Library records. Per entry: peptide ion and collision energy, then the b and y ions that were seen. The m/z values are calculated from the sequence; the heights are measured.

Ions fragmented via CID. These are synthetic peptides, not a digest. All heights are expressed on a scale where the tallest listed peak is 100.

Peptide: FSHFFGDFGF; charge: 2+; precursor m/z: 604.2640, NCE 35
223.108	32	y2
235.108	3	b2
333.655	1	b5 2+
362.166	2	b6 2+
370.176	21	y3
372.167	5	b3
485.203	10	y4
487.214	2	y8 2+
493.214	15	b8 2+
519.235	13	b4
521.724	100	b9 2+
530.730	27	y9 2+
542.225	18	y5
666.303	28	b5
689.293	13	y6
723.325	10	b6
836.361	8	y7
838.352	45	b7
973.420	2	y8
985.420	62	b8
1042.442	63	b9
1060.452	3	y9

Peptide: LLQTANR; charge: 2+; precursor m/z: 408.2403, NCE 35
175.119	2	y1
227.175	36	b2
289.162	6	y2
295.156	31	y5 2+
351.698	5	y6 2+
355.234	17	b3
360.199	10	y3
456.282	5	b4
461.247	40	y4
527.319	3	b5
589.305	100	y5
702.389	3	y6

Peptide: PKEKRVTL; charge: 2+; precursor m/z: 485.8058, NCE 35
226.155	26	b2
233.150	8	y2
242.150	10	b4 2+
244.663	2	y4 2+
320.200	2	b5 2+
355.198	30	b3
369.735	9	b6 2+
373.232	1	y6 2+
420.259	66	b7 2+
437.279	57	y7 2+
616.414	45	y5
639.394	5	b5
738.462	8	b6
745.457	100	y6
839.510	3	b7
873.552	10	y7

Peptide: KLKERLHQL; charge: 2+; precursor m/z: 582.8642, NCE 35
242.186	29	b2
260.160	8	y2
333.706	1	y5 2+
370.281	4	b3
397.219	17	y3
398.227	3	y6 2+
453.288	31	b7 2+
462.275	38	y7 2+
499.324	8	b4
510.303	6	y4
517.317	100	b8 2+
518.817	76	y8 2+
655.425	11	b5
666.405	13	y5
768.509	19	b6
795.447	28	y6
905.568	34	b7
923.542	31	y7
1036.626	13	y8

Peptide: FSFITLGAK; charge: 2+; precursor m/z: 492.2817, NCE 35
147.113	2	y1
218.150	2	y2
235.108	33	b2
275.171	9	y3
375.231	17	y7 2+
382.176	7	b3
388.255	6	y4
418.747	2	y8 2+
596.308	2	b5
602.387	35	y6
709.392	3	b6
749.456	100	y7
836.488	16	y8
837.451	10	b8